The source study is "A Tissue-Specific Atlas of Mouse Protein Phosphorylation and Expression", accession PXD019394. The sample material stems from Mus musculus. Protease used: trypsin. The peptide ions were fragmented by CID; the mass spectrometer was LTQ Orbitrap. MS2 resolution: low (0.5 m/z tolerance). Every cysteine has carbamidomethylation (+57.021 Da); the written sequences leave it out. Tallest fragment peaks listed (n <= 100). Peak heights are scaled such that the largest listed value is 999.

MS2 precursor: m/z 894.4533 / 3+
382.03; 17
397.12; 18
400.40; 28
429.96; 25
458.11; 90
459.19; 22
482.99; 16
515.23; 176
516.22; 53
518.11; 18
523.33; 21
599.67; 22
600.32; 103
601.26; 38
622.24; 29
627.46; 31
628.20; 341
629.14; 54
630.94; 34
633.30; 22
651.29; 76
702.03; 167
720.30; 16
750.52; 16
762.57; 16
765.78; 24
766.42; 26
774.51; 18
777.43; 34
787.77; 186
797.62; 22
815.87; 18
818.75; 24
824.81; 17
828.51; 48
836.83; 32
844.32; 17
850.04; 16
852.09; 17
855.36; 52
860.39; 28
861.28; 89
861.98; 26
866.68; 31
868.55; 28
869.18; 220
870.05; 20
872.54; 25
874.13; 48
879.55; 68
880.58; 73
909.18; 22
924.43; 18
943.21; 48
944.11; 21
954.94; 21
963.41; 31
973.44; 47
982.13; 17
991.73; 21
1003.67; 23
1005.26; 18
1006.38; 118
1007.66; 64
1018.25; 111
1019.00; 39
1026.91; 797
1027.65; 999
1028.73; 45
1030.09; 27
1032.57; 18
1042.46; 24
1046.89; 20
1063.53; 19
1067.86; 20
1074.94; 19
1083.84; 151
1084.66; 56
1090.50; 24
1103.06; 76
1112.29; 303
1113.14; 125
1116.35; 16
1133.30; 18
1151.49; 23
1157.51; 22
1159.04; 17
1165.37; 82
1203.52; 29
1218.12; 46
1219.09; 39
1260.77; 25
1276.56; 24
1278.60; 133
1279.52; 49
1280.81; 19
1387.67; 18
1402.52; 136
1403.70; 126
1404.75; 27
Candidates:
  [Carbamyl]-MFHGIPATPGVGAPGNKPELYEEVK, probability 85%
  another sequence or form, probability 15%
PTMs: carbamylation on the N-terminus; Calculated monoisotopic mass: 2680.3319 Da; Error: +2.3 ppm; Protein match: Vacuolar protein sorting-associated protein 28 homolog (Vps28, Q9D1C8); Protein positions: 1-25; Protein's organism: Mus musculus; Order taken from the database: M1-F2, P6-V11, G12-A13, P14-K17, P18-K25
Peaks accounted for: y12 2+ 702.03, y23 3+ 787.77, y8 1006.38, y20-H2O 2+ 1018.25, y20 2+ 1026.91, y21 2+ 1083.84, y22 2+ 1112.29, b11 1151.49, y12 1402.52, y12 isotope 1403.70